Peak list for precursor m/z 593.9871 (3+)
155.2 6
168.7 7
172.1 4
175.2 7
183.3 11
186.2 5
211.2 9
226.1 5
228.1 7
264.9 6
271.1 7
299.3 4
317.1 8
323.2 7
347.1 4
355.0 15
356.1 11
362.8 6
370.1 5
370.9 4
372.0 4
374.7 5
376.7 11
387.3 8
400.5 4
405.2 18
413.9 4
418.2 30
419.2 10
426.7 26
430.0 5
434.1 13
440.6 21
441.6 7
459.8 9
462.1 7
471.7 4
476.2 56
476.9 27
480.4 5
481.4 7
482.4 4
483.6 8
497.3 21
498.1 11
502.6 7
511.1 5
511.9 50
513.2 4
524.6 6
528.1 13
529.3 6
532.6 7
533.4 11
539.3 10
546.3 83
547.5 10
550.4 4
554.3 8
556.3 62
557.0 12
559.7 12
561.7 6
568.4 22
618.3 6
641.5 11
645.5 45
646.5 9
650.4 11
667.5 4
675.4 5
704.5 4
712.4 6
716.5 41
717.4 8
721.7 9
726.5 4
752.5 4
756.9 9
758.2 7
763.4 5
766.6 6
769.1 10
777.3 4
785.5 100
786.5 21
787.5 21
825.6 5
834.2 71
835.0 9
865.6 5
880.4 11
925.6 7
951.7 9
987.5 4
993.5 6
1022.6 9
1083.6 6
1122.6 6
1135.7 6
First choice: LPGADRSPAGAAAVQTAAR
Estimated confidence: 99%
PTMs: none; Molecular formula: C74H126N26O25; Calculated mass: 1778.9387 Da; Bonds covered: 14 of 18; Taxon: Methylorubrum extorquens; Neutral mass: 1778.939 Da; Residues the ladder does not order: D5-S7, P8-A9
Peak assignments: y1+ at 175.2, a2+ at 183.3, b2+ at 211.2, y3-H2O+ at 299.3, y3+ at 317.1, y4+ at 418.2, y4+ 13C at 419.2, y9++ at 430.0, b11++ at 497.3, y5+ at 546.3, y5+ 13C at 547.5, y18+++ at 556.3, b13++ at 568.4, y6+ at 645.5, y6+ 13C at 646.5, y7+ at 716.5, y7+ 13C at 717.4, y15++ at 721.7, y16++ at 756.9, y17++ at 785.5, y8+ at 787.5, y18++ at 834.2, b9+ at 865.6, b11+ at 993.5, y12+ at 1083.6, b13+ at 1135.7

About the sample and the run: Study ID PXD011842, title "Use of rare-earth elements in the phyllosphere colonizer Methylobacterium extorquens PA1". The analysed material came from Methylorubrum extorquens PA1. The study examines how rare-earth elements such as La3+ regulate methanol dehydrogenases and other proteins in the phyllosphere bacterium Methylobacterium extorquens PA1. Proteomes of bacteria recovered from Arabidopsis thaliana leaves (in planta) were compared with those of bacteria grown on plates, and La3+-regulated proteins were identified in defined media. Experimental condition: strain: PA1; material: bacterial cells. Proteolytic enzyme: trypsin. Instrument = Orbitrap Fusion; fragmentation = HCD. Fragment m/z values are accurate only to about 0.5.